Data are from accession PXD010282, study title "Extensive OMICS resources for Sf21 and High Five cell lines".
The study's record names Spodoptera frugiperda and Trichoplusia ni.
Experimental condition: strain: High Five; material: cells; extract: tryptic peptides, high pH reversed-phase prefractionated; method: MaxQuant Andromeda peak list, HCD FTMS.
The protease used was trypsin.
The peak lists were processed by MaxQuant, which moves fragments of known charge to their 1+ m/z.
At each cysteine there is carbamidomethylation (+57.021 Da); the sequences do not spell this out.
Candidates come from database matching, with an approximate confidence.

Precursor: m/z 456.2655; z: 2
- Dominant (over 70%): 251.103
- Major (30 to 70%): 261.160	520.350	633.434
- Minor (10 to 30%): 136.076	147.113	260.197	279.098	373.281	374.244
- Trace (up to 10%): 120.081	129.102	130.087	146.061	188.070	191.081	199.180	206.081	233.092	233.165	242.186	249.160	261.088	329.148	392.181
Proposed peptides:
1. DYIFLLK (prob. 99%)
Mods: none
Elemental formula: C46H70N8O11
Precursor mass error: +0.0 ppm
Share of listed intensity explained: 93%
Measured neutral mass: 910.516 Da
Order taken from the database: D1-Y2
Annotated peaks:
F immonium: 120.081
y1-H2O: 129.102
y1-NH3: 130.087
Y immonium: 136.076
y1: 147.113
internal IF-CO: 233.165
y2-H2O: 242.186
a2: 251.103
y2: 260.197
b2-H2O: 261.088
internal IF: 261.160
b2: 279.098
y3: 373.281
internal IFL: 374.244
b3: 392.181
y4: 520.350
y5: 633.434